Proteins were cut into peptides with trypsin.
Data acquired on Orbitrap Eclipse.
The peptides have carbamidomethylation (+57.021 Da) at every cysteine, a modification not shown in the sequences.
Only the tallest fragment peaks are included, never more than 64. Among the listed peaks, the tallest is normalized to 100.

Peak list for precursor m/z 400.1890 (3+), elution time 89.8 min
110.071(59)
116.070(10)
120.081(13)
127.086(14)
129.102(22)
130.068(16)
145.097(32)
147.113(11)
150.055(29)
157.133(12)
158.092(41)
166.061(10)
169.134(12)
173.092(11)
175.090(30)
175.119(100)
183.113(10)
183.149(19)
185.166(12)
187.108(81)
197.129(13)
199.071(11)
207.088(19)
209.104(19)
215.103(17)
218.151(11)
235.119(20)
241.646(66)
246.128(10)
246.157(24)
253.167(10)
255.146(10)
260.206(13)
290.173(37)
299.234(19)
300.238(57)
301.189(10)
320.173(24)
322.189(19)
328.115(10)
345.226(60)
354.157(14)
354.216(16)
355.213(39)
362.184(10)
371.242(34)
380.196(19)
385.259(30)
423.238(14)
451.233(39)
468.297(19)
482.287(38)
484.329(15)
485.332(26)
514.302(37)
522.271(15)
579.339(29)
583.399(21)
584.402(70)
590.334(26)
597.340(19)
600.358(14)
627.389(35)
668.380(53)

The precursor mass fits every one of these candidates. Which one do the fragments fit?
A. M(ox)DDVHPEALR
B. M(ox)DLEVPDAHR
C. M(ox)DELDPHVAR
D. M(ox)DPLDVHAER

Option: C; peptide: M(ox)DELDPHVAR. Counting the matched b and y ions gives 1 for A, 1 for B, 7 for C and 1 for D.

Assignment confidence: near certain, 99%
Labelled peaks:
m/z 110.07: Imm-H
m/z 158.09: y1-NH3
m/z 175.12: y1
m/z 199.07: b2-CH4SO
m/z 241.65: y4 2+
m/z 246.16: y2
m/z 290.17: y5 2+
m/z 328.12: b3-CH4SO
m/z 345.23: y3
m/z 482.29: y4
m/z 579.34: y5
Probable second peptide in the scan: MAELHAK, charge 2, m/z 400.21; its peaks: y1 147.11, y2 218.15, y3 355.21, y4 468.30, y5 597.34, y6 668.38